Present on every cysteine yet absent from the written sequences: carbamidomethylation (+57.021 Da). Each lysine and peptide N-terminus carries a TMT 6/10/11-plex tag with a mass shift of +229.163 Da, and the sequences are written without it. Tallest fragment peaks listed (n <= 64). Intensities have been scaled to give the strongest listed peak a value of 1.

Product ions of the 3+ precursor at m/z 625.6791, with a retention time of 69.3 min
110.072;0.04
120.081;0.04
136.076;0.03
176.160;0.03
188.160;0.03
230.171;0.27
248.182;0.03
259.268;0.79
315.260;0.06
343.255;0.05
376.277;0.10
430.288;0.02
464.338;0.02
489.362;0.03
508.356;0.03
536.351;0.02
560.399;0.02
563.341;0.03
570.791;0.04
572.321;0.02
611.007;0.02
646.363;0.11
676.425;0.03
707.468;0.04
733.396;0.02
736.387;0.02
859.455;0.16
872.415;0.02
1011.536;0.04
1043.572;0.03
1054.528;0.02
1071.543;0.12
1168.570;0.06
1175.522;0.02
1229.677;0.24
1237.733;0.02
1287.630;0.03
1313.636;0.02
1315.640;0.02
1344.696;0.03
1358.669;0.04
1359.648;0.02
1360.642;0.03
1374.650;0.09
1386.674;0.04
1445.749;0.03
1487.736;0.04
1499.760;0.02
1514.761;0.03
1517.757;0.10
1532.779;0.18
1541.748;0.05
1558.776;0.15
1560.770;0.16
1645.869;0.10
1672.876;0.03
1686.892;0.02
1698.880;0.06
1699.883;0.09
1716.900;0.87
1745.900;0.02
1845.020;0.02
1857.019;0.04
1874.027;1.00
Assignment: ISTDSVNAEFALK with a sodium ion in place of a proton (+21.982 Da); the site is not settled 90%
Measured neutral mass: 1874.015 Da
Fragment ions:
* 230.171 = cleaved tag
* 1229.677 = y9
* 1532.779 = y12
* 646.363 = b4
* 376.277 = y1
* 1168.570 = b9
* 315.260 = a1
* 343.255 = b1
* 1386.674 = b11
* 707.468 = y4
* 120.081 = imm F
* 1043.572 = y7
* 489.362 = y2
* 1445.749 = y11
* 1514.761 = y12-18
* 1344.696 = y10
* 1499.760 = b12
* 560.399 = y3
* 1315.640 = b10
* 430.288 = b2
* 733.396 = b5

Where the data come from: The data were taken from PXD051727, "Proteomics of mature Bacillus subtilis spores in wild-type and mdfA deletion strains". Taxonomy: Bacillus subtilis PY79. The sample: strain: PY79; material: mature spores; extract: high pH reversed-phase peptide fraction; fraction: 4. Protease for the digest: trypsin. Acquisition was done on Orbitrap Fusion.